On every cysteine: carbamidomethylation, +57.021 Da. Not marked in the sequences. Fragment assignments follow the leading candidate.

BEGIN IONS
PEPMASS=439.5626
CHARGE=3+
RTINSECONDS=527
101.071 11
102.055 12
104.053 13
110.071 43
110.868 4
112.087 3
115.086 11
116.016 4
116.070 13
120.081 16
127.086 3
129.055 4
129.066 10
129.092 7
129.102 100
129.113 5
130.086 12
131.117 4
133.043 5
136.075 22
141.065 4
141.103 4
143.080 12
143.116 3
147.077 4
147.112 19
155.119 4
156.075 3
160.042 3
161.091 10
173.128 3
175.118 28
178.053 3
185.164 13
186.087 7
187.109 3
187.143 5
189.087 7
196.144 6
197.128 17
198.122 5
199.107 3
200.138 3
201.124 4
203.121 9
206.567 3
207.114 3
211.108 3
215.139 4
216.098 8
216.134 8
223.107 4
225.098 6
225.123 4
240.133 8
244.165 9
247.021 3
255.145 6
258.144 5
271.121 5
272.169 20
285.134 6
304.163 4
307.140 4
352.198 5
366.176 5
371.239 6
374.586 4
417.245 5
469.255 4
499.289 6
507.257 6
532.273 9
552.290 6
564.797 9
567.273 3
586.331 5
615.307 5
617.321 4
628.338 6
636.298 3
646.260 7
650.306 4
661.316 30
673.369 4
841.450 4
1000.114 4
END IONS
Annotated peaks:
| m/z | ion |
|---|---|
| 101.071 | imm(Q) |
| 104.053 | imm(M) |
| 112.087 | imm(R-NH3) |
| 129.113 | imm(R) |
| 161.091 | a2 |
| 175.118 | y1 |
| 189.087 | b2 |
| 255.145 | y2-NH3 |
| 272.169 | y2 |
| 366.176 | b7 2+ |
| 371.239 | y3 |
| 499.289 | y4 |
| 564.797 | y10 2+ |
| 586.331 | y5 |
| 673.369 | y6 |
| 841.450 | y8 |
ID: STMRPASSQVPR (confidence 0.99)
Modified residues: none
Molecular formula: C53H93N19O18S
Calculated monoisotopic mass: 1315.6667 Da
Mass error: -0.5 ppm
Explained intensity: 19%
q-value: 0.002
Peptide ends: one end was not made by the enzyme
Residues whose order the peaks leave open: S1-T2, M3-R4, P5-A6

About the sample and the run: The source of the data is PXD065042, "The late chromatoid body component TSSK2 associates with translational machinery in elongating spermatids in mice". The sample comes from Mus musculus. Digestion: trypsin. Acquisition details: instrument Q Exactive HF, fragmentation HCD.